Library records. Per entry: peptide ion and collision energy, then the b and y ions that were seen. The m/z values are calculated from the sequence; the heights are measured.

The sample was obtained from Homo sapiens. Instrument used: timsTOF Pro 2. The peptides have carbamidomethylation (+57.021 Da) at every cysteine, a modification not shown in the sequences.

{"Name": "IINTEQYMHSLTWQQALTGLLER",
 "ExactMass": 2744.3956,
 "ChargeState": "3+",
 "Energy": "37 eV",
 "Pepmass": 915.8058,
 "moz": [227.1754,304.1616,341.2183,417.2456,442.2660,564.8222,587.3511,657.8619,665.8267,688.3988,699.3672,708.3857,716.3505,801.4829,809.3901,862.4305,872.5200,873.4194,876.9732,937.4487,972.9673,993.4710,1000.5786,1029.5093,1080.0331,1088.0544,1128.6372,1130.5299,1152.5757,1203.0995,1217.5619,1260.1210,1330.6460,1431.6937,1617.7729],
 "ab": [100,24,70,30,24,62,97,40,36,100,57,56,30,39,34,45,52,54,51,68,48,16,43,52,42,56,15,31,61,33,25,35,17,8,6],
 "label": ["b2","y2","b3","y3","b4","y10^2+","y5","y11^2+","b11^2+","y6","b6","y12^2+","b12^2+","y7","b13^2+","b7","y8","b14^2+","y15^2+","b15^2+","b16^2+","b8","y9","b17^2+","b18^2+","y18^2+","y10","b9","y19^2+","y20^2+","b10","y21^2+","b11","b12","b13"]}

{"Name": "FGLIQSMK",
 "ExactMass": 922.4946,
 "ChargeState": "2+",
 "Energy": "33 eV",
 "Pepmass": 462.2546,
 "moz": [278.1533,365.1853,493.2439,606.3279,719.4120,776.4335],
 "ab": [76,87,63,100,46,58],
 "label": ["y2","y3","y4","y5","y6","y7"]}

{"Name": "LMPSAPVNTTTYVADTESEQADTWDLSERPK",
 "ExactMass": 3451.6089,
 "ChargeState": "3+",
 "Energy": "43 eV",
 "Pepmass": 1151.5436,
 "moz": [342.1846,500.2537,1131.5793,1271.5826,1477.1885,1604.7495,1605.2325],
 "ab": [100,59,66,48,56,96,33],
 "label": ["b3","b5","y9","y22^2+","y26^2+","y29^2+","b29^2+"]}

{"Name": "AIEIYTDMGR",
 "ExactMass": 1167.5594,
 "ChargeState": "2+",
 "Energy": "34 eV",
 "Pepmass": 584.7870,
 "moz": [185.1284,314.1711,363.1809,478.2079,579.2555,691.3661,742.3188,855.4029,937.4335,984.4455],
 "ab": [18,41,64,29,30,18,100,39,21,18],
 "label": ["b2","b3","y3","y4","y5","b6","y6","y7","b8","y8"]}

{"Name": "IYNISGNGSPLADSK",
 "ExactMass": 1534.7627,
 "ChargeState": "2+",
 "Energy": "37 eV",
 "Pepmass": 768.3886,
 "moz": [349.1718,391.1976,420.2089,504.2816,533.2930,648.3351,762.3781,888.4421,1032.4956],
 "ab": [56,31,69,100,61,75,29,48,66],
 "label": ["y3","b3","y4","b4","y5","b6","b7","y9","y11"]}

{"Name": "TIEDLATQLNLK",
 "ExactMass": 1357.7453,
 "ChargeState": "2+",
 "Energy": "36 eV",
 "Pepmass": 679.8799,
 "moz": [260.1969,459.2086,487.3239,716.4301,787.4672,900.5513,1015.5782,1144.6208],
 "ab": [72,96,100,32,65,63,93,13],
 "label": ["y2","b4","y4","y6","y7","y8","y9","y10"]}

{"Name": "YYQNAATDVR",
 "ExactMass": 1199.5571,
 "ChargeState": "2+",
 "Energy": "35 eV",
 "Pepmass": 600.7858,
 "moz": [274.1874,455.1925,490.2620,632.3362,746.3792,874.4377],
 "ab": [84,73,60,64,35,100],
 "label": ["y2","b3","y4","y6","y7","y8"]}

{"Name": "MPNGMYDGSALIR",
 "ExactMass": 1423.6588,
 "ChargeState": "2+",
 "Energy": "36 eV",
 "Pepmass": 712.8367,
 "moz": [343.1435,400.1649,531.2054,559.3562,616.3777,731.4046,809.2957,894.4680,1025.5084,1082.5299,1196.5729],
 "ab": [46,74,100,89,93,82,67,66,30,61,56],
 "label": ["b3","b4","b5","y5","y6","y7","b7","y8","y9","y10","y11"]}

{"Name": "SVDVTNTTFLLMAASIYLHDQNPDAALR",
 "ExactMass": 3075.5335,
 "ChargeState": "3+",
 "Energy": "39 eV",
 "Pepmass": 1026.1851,
 "moz": [302.1347,401.2031,502.2508,568.7758,616.2937,717.3414,842.4261,877.9446,1000.0069,1056.5490,1130.0831,1180.6071,1288.1523,1338.6761,1412.6917,1445.7239],
 "ab": [66,100,90,86,20,9,74,66,67,72,41,83,84,65,42,33],
 "label": ["b3","b4","b5","y10^2+","b6","b7","y15^2+","y16^2+","y18^2+","y19^2+","y20^2+","y21^2+","y23^2+","y24^2+","y12","y26^2+"]}

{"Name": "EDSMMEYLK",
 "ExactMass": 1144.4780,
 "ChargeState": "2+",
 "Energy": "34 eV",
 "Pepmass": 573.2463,
 "moz": [245.0768,260.1969,332.1088,423.2602,552.3028,594.1898,683.3433,814.3838,886.2957,901.4158,1016.4427],
 "ab": [55,61,88,82,93,64,100,77,88,78,70],
 "label": ["b2","y2","b3","y3","y4","b5","y5","y6","b7","y7","y8"]}

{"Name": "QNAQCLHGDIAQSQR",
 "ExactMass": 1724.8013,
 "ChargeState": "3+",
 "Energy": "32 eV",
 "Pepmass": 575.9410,
 "moz": [390.2096,506.2520,518.2681,562.7940,589.3052,642.8093,702.3893,706.8386,742.3572,817.4163,874.4377,1011.4966,1284.6113],
 "ab": [40,100,52,53,83,69,59,96,60,23,55,55,72],
 "label": ["y3","y9^2+","y4","y10^2+","y5","y11^2+","y6","y12^2+","y13^2+","y7","y8","y9","y11"]}

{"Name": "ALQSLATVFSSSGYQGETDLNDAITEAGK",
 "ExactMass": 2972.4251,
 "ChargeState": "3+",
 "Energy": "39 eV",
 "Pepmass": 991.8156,
 "moz": [204.1343,275.1714,400.2191,402.7085,404.2140,505.2617,513.3031,584.3402,618.3457,685.3879,689.3828,717.3414,781.3707,784.4564,804.4098,891.4130,918.4527,931.5247,978.4451,1018.5568,1021.9611,1031.5367,1095.4952,1145.0295,1146.5637,1195.5533,1231.0719,1247.6113,1287.6139,1331.1300,1433.6754,1597.7856],
 "ab": [60,54,56,29,94,41,100,50,90,42,97,71,60,60,8,58,40,41,21,31,36,36,32,28,40,49,56,21,31,63,36,26],
 "label": ["y2","y3","b4","y8^2+","y4","y5","b5","b6","y6","b7","y7","y14^2+","y15^2+","b8","y8","y17^2+","y9","b9","y19^2+","b10","y20^2+","y10","y21^2+","y22^2+","y11","y23^2+","y24^2+","y12","y25^2+","y26^2+","y14","b16"]}

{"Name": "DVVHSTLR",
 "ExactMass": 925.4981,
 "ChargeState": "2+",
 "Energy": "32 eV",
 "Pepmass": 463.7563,
 "moz": [288.2030,389.2507,476.2827,613.3416,712.4100],
 "ab": [100,58,79,62,39],
 "label": ["y2","y3","y4","y5","y6"]}

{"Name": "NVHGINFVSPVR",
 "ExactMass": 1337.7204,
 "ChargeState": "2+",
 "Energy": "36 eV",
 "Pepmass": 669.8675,
 "moz": [351.1775,458.2722,521.2831,635.3260,704.4090,782.3944,818.4519,931.5359,988.5574],
 "ab": [63,79,43,100,24,70,50,36,51],
 "label": ["b3","y4","b5","b6","y6","b7","y7","y8","y9"]}